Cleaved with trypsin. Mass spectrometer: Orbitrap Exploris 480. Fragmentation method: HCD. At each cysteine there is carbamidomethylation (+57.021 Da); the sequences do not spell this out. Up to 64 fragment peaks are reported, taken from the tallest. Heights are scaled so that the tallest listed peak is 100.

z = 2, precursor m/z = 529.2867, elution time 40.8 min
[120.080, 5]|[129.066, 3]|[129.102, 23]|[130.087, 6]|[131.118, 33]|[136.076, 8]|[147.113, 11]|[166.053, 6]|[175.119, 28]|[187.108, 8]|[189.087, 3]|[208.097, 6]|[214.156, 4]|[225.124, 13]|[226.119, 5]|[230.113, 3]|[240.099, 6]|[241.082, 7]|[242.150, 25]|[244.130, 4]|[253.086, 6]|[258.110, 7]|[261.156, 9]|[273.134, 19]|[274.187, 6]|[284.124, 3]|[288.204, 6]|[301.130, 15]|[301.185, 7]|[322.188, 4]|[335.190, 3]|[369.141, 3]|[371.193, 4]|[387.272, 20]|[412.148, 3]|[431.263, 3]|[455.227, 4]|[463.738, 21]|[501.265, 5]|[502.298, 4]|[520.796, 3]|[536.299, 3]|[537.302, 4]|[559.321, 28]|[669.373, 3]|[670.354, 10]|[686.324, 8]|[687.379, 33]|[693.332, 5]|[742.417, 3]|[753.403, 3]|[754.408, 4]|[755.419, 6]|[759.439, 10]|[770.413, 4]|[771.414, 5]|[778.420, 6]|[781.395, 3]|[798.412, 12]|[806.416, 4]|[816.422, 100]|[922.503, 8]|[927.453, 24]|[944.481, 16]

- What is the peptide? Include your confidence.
    IQEQGDLVR: 99%

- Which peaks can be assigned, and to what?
  y_1 175.119
a_2 214.156
b_2-NH3 225.124
QE-CO internal 230.113
QE-H2O internal 240.099
b_2 242.150
QE internal 258.110
y_2 274.187
y_6-H2O^2+ 335.190
b_3 371.193
y_3 387.272
y_8-H2O^2+ 463.738
y_4 502.298
y_5 559.321
y_6-H2O 669.373
y_6-NH3 670.354
y_6 687.379
y_7-H2O 798.412
y_7 816.422
y_8-NH3 927.453
y_8 944.481
Another precursor seems to contribute: HYGGLTGLNK, 2+, precursor 530.28. Ions: y_1 147.113, y_2 261.156, b_2 301.130, y_4 431.263, b_7 686.324, y_8 759.439, y_9 922.503